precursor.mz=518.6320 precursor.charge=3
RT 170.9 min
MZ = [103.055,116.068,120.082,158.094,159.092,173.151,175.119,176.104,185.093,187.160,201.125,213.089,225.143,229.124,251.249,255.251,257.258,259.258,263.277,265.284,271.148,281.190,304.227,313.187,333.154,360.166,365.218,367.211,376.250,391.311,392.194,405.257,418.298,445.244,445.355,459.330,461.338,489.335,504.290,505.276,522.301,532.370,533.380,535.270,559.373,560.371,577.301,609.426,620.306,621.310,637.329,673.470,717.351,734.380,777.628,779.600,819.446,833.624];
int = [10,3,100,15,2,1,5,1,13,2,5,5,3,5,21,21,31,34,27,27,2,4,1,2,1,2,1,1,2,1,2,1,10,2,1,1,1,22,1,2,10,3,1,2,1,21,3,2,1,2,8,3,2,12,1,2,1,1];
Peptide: (tmtpro)-LAALFPDLFSR (fairly confident)
Elemental formula: C68[13C]7H117N15[15N]2O18; Precursor error: -12.6 ppm; Cleavages seen: 7 of 10; Observed mass: 1552.874 Da
Assignments: 120.082: imm. F; 158.094: y1-NH3+; 175.119: y1+; 392.194: y3-NH3+; 418.298: b1+; 461.338: a2+; 489.335: b2+; 504.290: y4-H2O+; 505.276: y4-NH3+; 522.301: y4+; 532.370: a3+; 560.371: b3+; 620.306: y5-NH3+; 637.329: y5+; 717.351: y6-NH3+; 734.380: y6+

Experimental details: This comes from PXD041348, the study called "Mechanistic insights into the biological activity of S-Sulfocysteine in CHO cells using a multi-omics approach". Species sampled: Cricetulus griseus. The proteins were cleaved with trypsin. Instrument of acquisition: timsTOF Pro.